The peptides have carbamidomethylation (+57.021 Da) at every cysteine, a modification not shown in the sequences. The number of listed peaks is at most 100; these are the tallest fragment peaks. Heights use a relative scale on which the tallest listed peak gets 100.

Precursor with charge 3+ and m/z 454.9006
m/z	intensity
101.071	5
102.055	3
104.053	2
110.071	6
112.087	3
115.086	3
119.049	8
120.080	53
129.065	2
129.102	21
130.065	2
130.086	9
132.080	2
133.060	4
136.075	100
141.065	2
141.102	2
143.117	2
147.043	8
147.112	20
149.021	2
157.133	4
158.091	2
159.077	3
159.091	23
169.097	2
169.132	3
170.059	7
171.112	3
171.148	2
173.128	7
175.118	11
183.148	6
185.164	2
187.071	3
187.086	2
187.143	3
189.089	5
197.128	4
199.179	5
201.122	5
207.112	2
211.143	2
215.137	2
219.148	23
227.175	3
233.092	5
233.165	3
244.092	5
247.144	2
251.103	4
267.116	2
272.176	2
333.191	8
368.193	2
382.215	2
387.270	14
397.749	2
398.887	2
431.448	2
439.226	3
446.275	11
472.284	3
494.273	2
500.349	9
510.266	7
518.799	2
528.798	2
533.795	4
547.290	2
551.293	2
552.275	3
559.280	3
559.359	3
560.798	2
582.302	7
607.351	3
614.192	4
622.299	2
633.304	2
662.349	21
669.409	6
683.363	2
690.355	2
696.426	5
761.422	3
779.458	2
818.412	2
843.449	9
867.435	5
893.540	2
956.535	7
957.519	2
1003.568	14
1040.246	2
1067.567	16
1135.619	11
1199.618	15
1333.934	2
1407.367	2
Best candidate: YDQLM[Oxidation]HLLWK [0.99]
Modified residues: oxidation on M5 | Monoisotopic mass: 1361.6802 Da | Matched intensity: 42% | Taxon: Homo sapiens | Neutral mass: 1361.680 Da | Stretches of unproven order: D2-Q3, M5-H6
Ion assignments:
101.07: imm Q
104.05: imm M
110.07: imm H
129.10: y1-H2O
130.09: y1-NH3
136.08: imm Y
147.11: y1
159.09: imm W
251.10: a2
333.19: y2
446.28: y3
559.36: y4
779.46: y6-CH4SO
843.45: y6
956.54: y7
1067.57: y8-NH3
1135.62: y9-CH4SO
1199.62: y9

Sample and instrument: Sample from Homo sapiens. The digestion used trypsin. Instrument = Q Exactive. Fragment peaks have been charge-reduced to 1+ wherever their charge could be determined.